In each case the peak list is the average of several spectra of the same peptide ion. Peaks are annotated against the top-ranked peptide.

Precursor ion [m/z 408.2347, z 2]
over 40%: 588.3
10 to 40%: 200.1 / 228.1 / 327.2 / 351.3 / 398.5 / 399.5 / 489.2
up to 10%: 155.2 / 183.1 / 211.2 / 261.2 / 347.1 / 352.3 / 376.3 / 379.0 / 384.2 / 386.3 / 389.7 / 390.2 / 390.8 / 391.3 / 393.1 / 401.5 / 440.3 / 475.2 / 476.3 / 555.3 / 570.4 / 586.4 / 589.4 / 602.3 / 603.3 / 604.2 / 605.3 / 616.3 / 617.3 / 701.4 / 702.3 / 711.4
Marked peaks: 200.1 is a2 | 228.1 is b2 | 261.2 is y2 | 327.2 is b3 | 351.3 is y6 2+ | 376.3 is y3 | 399.5 is prec-H2O 2+ | 440.3 is b4 | 489.2 is y4 | 555.3 is b5 | 570.4 is y5-H2O | 588.3 is y5 | 589.4 is y5 isotope | 701.4 is y6
ID: NIVLDNK, 99%
Modifications: none
Theoretical neutral mass: 814.4549 Da
Bond coverage: 5 of 6
Protein match: GTP-binding protein ypt3 (ypt3, P17610)
Protein's organism: Schizosaccharomyces pombe
Order taken from the database: N6-K7

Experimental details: Sample origin: Schizosaccharomyces pombe. The fragmentation method was CID. Expect fragment mass errors of up to 0.5 m/z.